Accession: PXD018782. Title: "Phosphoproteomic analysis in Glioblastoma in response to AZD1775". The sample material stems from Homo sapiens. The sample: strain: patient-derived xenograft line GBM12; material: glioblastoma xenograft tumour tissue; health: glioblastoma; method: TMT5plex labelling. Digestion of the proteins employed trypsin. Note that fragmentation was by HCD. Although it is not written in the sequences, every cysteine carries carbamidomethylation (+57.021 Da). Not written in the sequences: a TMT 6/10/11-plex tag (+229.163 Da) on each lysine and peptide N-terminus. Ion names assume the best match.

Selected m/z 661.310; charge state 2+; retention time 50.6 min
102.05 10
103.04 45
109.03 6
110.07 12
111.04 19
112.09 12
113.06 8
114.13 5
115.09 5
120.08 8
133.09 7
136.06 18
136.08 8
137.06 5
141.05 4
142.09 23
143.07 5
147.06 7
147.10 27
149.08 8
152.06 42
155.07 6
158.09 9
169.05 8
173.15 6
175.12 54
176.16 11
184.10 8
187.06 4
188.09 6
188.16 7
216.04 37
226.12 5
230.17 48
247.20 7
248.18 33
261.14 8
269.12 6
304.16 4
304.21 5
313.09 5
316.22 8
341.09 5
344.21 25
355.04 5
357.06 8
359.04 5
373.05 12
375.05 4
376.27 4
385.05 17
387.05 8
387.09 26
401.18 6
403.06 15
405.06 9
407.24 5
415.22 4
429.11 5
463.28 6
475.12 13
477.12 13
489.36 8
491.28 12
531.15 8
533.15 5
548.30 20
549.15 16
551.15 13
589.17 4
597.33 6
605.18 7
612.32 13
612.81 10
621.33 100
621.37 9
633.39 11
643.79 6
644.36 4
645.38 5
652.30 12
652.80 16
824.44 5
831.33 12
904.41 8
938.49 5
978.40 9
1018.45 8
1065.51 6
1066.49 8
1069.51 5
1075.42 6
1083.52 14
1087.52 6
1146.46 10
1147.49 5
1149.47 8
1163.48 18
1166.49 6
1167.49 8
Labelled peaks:
* 175.12 = y1 +R
* 304.16 = y2 +E
* 831.33 = y6
* 978.40 = y7 +F
* 344.21 = b1 +N
* 491.28 = b2 +F
* 548.30 = b3 +G
* 904.41 = b5 +LY[+79.9663]
* 1018.45 = b6 +N
* 1147.49 = b7 +E
* 158.09 = y1-NH3
* 401.18 = y3-NH3
* 644.36 = b4-NH3
* 316.22 = a1
* 463.28 = a2
* 612.32 = precursor-H3PO4²⁺
* 652.30 = precursor-H2O²⁺
* 652.80 = precursor-NH3²⁺
* 102.05 = immonium E
* 112.09 = immonium R-NH3
* 120.08 = immonium F
* 136.08 = immonium Y
* 216.04 = immonium Y(ph)
* 230.17 = whole tag
Call: NFGLY[+79.9663]NER (high, 99%)
Elemental formula: C53[13C]4H86N14[15N]O19P | Calculated monoisotopic mass: 1320.6067 Da | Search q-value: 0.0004 | Protein: Aspartate aminotransferase, cytoplasmic (GOT1, P17174) | Residues: 260-267 | Precursor neutral mass: 1320.605 Da